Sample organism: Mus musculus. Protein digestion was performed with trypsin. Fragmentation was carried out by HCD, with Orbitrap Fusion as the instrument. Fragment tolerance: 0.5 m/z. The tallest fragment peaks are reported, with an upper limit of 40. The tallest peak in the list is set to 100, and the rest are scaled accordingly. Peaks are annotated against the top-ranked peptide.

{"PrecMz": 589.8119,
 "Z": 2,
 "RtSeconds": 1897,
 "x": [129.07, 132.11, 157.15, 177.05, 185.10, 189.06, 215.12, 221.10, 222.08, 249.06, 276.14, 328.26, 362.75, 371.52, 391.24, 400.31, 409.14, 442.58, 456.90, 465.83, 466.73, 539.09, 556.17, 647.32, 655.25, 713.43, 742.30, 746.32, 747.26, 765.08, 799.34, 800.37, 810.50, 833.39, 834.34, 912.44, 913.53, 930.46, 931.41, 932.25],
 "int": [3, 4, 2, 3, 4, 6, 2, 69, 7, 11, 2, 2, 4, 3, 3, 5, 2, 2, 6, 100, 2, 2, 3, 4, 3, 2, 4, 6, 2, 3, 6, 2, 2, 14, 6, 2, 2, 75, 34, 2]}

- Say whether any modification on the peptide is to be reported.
  No.

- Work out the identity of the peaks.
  {"132.11": "y1 +L", "189.06": "y2 +G", "276.14": "y3 +S", "647.32": "y6 +RQS", "746.32": "y7 +V", "833.39": "y8 +S", "930.46": "y9 +P", "465.83": "y9(2+)", "249.06": "b2 +TF", "912.44": "y9-H2O", "799.34": "b7-NH3", "221.10": "a2", "747.26": "y7 13C", "800.37": "b7-NH3 13C", "834.34": "y8 13C", "931.41": "y9 13C"}

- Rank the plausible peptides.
  TFPSVRQSSGL
Assignment confidence: 99%
Competing matches: -

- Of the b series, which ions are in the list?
  b2.

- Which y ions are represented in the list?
  y1, y2, y3, y6, y7, y8 and y9.

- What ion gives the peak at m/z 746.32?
  The ion observed at m/z 746.32 is y7. It represents the last 7 residues (VRQSSGL), charge 1+.